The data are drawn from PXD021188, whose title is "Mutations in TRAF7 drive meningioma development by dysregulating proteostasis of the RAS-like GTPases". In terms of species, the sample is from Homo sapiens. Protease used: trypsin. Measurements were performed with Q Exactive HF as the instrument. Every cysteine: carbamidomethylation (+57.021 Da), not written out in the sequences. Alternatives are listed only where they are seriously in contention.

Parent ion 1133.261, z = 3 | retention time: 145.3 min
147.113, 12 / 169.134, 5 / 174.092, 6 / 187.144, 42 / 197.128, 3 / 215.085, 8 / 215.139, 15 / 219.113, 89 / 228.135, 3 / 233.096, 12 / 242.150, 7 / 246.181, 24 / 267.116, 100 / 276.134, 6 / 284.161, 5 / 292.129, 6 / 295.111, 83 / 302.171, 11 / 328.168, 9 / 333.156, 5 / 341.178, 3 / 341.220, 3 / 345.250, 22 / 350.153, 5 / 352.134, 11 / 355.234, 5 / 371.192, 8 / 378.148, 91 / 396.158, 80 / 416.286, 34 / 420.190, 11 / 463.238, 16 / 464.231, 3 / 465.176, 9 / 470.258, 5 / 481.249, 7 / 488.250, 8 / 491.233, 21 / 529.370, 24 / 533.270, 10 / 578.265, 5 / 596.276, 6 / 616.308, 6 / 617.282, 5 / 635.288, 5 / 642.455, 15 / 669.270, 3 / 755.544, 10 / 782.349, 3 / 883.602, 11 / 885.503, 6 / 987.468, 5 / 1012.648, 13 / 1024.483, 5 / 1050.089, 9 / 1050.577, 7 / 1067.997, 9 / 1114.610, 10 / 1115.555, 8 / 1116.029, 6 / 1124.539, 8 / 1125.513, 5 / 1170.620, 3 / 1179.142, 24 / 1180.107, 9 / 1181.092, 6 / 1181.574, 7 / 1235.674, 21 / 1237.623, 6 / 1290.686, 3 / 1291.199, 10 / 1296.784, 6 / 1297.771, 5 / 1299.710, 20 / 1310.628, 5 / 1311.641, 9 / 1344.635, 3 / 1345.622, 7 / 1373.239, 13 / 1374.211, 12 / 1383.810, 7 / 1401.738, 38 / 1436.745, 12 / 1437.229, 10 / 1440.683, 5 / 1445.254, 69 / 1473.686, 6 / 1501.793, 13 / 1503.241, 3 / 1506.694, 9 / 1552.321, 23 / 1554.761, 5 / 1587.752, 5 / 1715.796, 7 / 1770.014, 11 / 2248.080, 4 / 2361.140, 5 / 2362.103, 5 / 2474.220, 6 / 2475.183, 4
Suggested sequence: YMTISGFQIEETIDRETSGNLEQLLLAVVK
Match probability: 99%
Chemical formula: C150H245N37O50S | Calculated mass: 3396.7487 Da | Intensity explained: 72% | Cleavages seen: 22 of 29 | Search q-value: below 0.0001 | Protein's organism: Homo sapiens
Fragment matches:
- a2, 267.116
- b3-H2O, 378.148
- b2, 295.111
- b3, 396.158
- y26²⁺, 1445.254
- internal TI-CO, 187.144
- y25²⁺, 1401.738
- y4, 416.286
- y2, 246.181
- y21²⁺, 1179.142
- y5, 529.370
- y28²⁺, 1552.321
- y3, 345.250
- y22²⁺, 1235.674
- b4-H2O, 491.233
- y23²⁺, 1299.710
- y6, 642.455
- internal TI, 215.139
- y27²⁺, 1501.793
- y24²⁺, 1373.239
- y9, 1012.648
- y1, 147.113
- y26-NH3²⁺, 1436.745
- internal MT, 233.096
- y16, 1770.014
- internal TIS, 302.171
- internal SGFQ, 420.190
- y8, 883.602
- y20²⁺, 1114.610
- y23-NH3²⁺, 1291.199
- y7, 755.544
- y19²⁺, 1050.089
- internal QIE, 371.192
- internal MT-H2O, 215.085
- internal QI, 242.150
- y13, 1383.810
- y16²⁺, 885.503
- internal SGF, 292.129
- b5, 596.276
- y12, 1296.784
- internal FQ, 276.134
- b6-H2O, 635.288
- internal TIS-H2O, 284.161
- b5-H2O, 578.265
- internal QLL, 355.234
- internal GFQ, 333.156
- b9-NH3, 1024.483
- b7-H2O, 782.349
- internal TI-H2O, 197.128
- y21-NH3²⁺, 1170.620
- internal NL, 228.135
- y23-H2O²⁺, 1290.686